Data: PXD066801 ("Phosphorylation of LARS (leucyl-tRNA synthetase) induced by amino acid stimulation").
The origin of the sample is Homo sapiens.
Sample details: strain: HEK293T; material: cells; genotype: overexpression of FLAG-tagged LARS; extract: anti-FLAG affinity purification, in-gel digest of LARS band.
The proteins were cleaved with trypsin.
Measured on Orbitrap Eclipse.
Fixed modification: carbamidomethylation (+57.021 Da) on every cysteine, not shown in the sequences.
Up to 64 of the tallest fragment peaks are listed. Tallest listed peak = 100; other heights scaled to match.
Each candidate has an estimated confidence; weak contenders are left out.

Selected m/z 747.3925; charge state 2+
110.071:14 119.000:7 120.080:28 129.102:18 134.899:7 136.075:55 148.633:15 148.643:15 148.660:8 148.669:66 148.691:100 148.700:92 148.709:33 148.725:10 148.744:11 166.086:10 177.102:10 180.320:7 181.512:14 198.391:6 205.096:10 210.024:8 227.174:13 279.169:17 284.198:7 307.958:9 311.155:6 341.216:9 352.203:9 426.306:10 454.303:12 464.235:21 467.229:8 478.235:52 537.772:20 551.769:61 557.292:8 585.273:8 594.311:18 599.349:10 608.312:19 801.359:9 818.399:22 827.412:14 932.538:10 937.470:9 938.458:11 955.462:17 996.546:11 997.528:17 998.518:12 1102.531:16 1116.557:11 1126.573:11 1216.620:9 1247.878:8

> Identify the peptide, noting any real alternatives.
VDDKVNFHFILF
P(correct): 0.99
Runners-up: none

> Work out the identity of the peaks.
110.071	immonium H
120.080	immonium F
166.086	y1
279.169	y2
478.235	b8 2+
551.769	b9 2+
557.292	b5
608.312	b10 2+
818.399	b7
955.462	b8
1102.531	b9

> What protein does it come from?
Ubiquitin carboxyl-terminal hydrolase isozyme L1 (UCHL1, P09936), residues 154 to 165.

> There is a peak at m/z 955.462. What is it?
The ion b8 accounts for m/z 955.462: the first 8 residues (VDDKVNFH), charge 1+.

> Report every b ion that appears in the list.
b5, b7, b8, b9 and b10.

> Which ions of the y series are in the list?
y1 and y2.